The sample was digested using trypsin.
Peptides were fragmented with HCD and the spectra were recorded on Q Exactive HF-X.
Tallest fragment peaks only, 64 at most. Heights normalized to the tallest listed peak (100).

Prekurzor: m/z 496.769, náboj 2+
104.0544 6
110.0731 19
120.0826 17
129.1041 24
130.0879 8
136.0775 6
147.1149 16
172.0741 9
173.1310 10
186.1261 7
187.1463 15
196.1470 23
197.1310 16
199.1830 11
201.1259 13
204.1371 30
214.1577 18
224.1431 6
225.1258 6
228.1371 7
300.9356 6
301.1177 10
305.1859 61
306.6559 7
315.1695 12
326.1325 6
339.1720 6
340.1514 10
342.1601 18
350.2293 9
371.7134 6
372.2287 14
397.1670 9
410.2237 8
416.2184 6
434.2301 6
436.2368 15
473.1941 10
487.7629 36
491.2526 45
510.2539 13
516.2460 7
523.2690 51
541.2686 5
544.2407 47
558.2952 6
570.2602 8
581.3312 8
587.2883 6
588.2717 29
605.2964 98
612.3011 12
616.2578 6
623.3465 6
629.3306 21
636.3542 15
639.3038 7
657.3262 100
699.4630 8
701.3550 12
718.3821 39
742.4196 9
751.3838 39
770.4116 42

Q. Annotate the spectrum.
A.
523.2690  y5
751.3838  y7
487.7629  p-H2O^2
214.1577  a2
120.0826  imm(F)
436.2368  y4
636.3542  y6
340.1514  b3-NH3
224.1431  b2-H2O
339.1720  b3-H2O
225.1258  b2-NH3

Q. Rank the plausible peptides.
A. {"QIDISGFGR": "98%"}

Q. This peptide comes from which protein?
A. DNA double-strand break repair rad50 ATPase (C122C_0295, A0ABM9V182, Leuconostoc gasicomitatum), residues 5 to 13 (not unique: other genes encoding it, 1).